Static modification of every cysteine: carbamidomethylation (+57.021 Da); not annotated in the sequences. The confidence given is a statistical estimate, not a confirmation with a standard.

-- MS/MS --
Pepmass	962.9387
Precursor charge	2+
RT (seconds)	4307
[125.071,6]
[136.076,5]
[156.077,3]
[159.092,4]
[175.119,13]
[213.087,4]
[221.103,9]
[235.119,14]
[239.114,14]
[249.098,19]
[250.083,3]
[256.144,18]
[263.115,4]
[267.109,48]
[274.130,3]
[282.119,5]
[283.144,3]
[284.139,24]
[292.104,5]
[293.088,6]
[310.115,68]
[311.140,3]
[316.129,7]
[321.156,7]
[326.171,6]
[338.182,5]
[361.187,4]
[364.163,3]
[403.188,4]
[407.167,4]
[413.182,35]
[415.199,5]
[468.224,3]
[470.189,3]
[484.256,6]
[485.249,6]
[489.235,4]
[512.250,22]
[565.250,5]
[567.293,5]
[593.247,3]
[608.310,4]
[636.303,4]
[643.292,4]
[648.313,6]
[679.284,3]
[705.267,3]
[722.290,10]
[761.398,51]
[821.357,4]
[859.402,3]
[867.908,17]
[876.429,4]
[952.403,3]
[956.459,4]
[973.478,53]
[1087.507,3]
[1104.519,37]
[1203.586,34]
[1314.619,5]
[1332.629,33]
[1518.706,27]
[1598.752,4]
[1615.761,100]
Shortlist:
1. [Carbamyl]-EHPWEVMPDLYFYR (99%)
Formula: C91H121N21O24S
Fragment ions:
m/z 136.076: immonium Y
m/z 159.092: immonium W
m/z 175.119: y1
m/z 213.087: int PD
m/z 235.119: int HP
m/z 256.144: int PW-CO
m/z 282.119: a2
m/z 283.144: int YF-CO
m/z 284.139: int PW
m/z 292.104: b2-H2O
m/z 310.115: b2
m/z 311.140: int YF
m/z 316.129: int WE
m/z 321.156: y2-NH3
m/z 326.171: int PDL
m/z 338.182: y2
m/z 407.167: b3
m/z 413.182: int PWE
m/z 415.199: int WEV
m/z 468.224: y3-NH3
m/z 485.249: y3
m/z 489.235: int PDLY
m/z 512.250: int PWEV
m/z 565.250: a4
m/z 593.247: b4
m/z 636.303: int PDLYF
m/z 643.292: int PWEVM
m/z 648.313: y4
m/z 722.290: b5
m/z 761.398: y5
m/z 821.357: b6
m/z 859.402: y6-NH3
m/z 867.908: y13-H2O 2+
m/z 876.429: y6
m/z 952.403: b7
m/z 956.459: y7-NH3
m/z 973.478: y7
m/z 1104.519: y8
m/z 1203.586: y9
m/z 1314.619: y10-H2O
m/z 1332.629: y10
m/z 1518.706: y11
m/z 1615.761: y12

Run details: The sample was obtained from Homo sapiens. Sample details: clinical group: histologically normal; time: adult; material: CD4+ T cells; extract: basic reversed-phase peptide fractionation; method: basic reversed-phase fractionation, LTQ Orbitrap Elite; fraction: 17. Cleavage enzyme: trypsin. The peptide ions were fragmented by HCD.